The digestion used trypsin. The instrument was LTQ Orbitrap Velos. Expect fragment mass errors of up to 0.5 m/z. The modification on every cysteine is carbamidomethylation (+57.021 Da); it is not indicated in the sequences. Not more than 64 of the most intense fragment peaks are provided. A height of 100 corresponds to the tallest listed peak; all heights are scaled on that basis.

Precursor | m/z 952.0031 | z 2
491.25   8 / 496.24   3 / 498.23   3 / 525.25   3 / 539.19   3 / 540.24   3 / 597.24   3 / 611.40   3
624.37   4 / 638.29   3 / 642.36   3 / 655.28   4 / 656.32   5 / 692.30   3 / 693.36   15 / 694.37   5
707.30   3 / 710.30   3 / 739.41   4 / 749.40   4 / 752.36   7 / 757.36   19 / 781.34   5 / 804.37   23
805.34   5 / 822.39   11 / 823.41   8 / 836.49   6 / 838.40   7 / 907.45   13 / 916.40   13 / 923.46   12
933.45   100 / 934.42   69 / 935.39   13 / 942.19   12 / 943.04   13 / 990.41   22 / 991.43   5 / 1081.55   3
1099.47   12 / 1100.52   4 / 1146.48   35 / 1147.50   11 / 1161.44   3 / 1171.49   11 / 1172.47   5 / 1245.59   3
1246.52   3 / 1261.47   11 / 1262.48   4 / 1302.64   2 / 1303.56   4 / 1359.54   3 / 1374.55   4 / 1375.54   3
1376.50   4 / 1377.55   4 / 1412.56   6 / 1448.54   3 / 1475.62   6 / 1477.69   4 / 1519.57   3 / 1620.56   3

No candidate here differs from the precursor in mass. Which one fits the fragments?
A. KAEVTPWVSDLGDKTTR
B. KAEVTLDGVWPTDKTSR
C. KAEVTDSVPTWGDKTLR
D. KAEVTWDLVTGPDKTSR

It's B: KAEVTLDGVWPTDKTSR.

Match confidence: very strong
Labelled peaks: 491.25: y4, 707.30: y6, 804.37: y7, 990.41: y8, 1146.48: y10, 1261.47: y11, 1374.55: y12, 1475.62: y13, 642.36: b6, 757.36: b7, 1099.47: b10, 1412.56: b13, 624.37: b6-H2O, 739.41: b7-H2O, 1081.55: b10-H2O, 943.04: p-H2O²⁺, 805.34: y7 iso1, 991.43: y8 iso1, 1100.52: b10 iso1, 1147.50: y10 iso1, 1262.48: y11 iso1, 1375.54: y12 iso1